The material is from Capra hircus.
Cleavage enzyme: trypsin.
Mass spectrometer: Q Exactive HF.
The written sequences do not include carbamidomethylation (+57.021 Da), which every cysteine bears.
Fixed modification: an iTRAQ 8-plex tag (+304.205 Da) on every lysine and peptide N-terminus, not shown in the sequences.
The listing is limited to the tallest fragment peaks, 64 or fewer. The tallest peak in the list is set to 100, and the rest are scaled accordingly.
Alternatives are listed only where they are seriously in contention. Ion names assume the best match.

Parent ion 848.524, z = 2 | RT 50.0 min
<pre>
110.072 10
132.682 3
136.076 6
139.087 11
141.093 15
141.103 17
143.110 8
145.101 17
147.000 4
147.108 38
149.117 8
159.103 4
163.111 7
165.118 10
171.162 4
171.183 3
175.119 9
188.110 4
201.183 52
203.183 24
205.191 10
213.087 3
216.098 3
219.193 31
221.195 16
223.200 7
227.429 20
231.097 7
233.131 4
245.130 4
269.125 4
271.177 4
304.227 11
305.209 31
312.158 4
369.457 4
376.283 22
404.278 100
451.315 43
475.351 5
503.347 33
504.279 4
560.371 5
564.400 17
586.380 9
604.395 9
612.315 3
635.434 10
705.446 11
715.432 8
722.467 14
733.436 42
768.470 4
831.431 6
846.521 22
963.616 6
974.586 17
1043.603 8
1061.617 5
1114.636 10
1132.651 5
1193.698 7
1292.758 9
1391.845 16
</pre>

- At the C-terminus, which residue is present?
  That is lysine (K).

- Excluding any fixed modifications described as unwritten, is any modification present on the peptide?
  None.

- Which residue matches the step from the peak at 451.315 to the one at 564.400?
  The two peaks differ by 113.085; this matches leucine or isoleucine (L/I), residue mass 113.084.

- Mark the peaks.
  451.32 is y1, 564.40 is y2, 635.43 is y3, 722.47 is y4, 963.62 is y6, 1193.70 is y8, 1292.76 is y9, 404.28 is b1, 503.35 is b2, 604.40 is b3, 733.44 is b4, 846.52 is b5, 974.59 is b6, 1061.62 is b7, 1132.65 is b8, 705.45 is y4-17, 586.38 is b3-18, 715.43 is b4-18, 1043.60 is b7-18, 1114.64 is b8-18, 376.28 is a1, 475.35 is a2, 213.09 is internal-TE-18, 216.10 is internal-QS, 231.10 is internal-TE, 305.21 is cleaved tag

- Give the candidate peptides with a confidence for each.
  VVTELQSALK, 99%

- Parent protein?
  Lipid-binding serum glycoprotein N-terminal domain-containing protein (A0A452FVB9), residues 26 to 35.

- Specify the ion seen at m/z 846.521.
  m/z 846.521 corresponds to b5, i.e. the first 5 residues (VVTEL), charge 1+.

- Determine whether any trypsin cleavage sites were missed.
  No missed cleavages.